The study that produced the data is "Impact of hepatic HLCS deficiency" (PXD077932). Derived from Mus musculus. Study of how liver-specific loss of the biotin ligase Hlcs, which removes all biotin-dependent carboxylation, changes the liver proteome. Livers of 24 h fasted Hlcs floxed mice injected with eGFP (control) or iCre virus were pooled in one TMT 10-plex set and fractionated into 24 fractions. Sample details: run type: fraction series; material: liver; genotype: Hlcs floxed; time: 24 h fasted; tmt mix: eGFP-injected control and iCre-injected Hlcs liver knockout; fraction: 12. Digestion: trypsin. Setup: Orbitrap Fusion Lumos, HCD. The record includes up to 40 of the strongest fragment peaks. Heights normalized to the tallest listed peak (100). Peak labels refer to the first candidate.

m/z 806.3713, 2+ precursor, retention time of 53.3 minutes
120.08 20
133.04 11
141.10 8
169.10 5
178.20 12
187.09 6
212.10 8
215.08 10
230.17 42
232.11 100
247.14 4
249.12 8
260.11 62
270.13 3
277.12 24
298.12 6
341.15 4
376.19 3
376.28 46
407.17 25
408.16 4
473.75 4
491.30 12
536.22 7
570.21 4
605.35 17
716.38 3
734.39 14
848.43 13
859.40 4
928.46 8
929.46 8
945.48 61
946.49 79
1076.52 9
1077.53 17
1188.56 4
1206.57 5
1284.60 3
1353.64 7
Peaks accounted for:
- 376.28: y1 +K[TMT6plex]
- 491.30: y2 +D
- 605.35: y3 +N
- 734.39: y4 +E
- 848.43: y5 +N
- 945.48: y6 +P
- 1076.52: y7 +M
- 260.11: b2 +C[Carbamidomethyl]V
- 407.17: b3 +F
- 536.22: b4 +E
- 716.38: y4-H2O
- 928.46: y6-NH3
- 133.04: a1
- 232.11: a2
- 212.10: PN internal
- 247.14: VF internal
- 249.12: FE-CO internal
- 277.12: FE internal
- 341.15: PNE internal
- 376.19: VFE internal
- 408.16: FEM internal
- 570.21: PNEND internal
- 120.08: imm. F
- 230.17: tag ion
- 929.46: y6-NH3 M+1
Sequences that fit:
* C[Carbamidomethyl]VFEMPNENDK[TMT6plex] (confidence 99%)
Mods: carbamidomethylation on C1 and a TMT 6/10/11-plex tag on K11; Molecular formula: C65[13C]4H107N16[15N]O23S2; Theoretical neutral mass: 1610.7272 Da; Error: +0.5 ppm; Intensity explained: 75%; Cleavages seen: 9 of 10; Protein: Vesicle-associated membrane protein-associated protein A (Vapa, Q9WV55); Residues: 128-138; Species: Mus musculus